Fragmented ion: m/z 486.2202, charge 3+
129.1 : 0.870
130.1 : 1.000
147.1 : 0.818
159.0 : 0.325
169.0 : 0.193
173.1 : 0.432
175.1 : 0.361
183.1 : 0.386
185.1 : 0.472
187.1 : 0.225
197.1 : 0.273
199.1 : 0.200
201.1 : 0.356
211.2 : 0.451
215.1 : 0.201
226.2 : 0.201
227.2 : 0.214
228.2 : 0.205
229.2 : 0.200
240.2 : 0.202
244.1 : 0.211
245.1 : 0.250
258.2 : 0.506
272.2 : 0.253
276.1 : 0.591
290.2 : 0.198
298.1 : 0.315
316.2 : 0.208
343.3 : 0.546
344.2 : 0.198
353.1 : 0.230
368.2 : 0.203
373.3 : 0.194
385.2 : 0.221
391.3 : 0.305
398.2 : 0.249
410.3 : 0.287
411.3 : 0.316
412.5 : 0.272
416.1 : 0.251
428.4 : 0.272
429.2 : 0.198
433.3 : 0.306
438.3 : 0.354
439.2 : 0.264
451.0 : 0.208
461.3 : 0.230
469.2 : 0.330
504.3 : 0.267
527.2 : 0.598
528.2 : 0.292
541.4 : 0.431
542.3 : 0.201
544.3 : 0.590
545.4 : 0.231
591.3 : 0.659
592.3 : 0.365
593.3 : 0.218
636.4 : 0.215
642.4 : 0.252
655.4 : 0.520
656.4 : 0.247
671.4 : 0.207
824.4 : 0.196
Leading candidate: RWSDQLS[+79.9663]LDEK, low; alternatively RWS[+79.9663]DQLSLDEK, low
The doubt is over which residue is modified.
From protein: WD repeat and FYVE domain-containing protein 3 (Wdfy3, Q6VNB8)
Protein positions: 3315-3325
Measured neutral mass: 1455.639 Da
Ion assignments (first sequence): 129.1 a(1) or y(1)-H2O | 147.1 y(1) | 159.0 imm W | 276.1 y(2) | 343.3 b(2) | 391.3 y(3) | 428.4 b(7)-H3PO4 2+ | 504.3 y(4) | 591.3 b(9) 2+ | 671.4 y(5)

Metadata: The sample was prepared from Mus musculus. Data acquired on Orbitrap Fusion Lumos. Fragment tolerance: 0.5 m/z.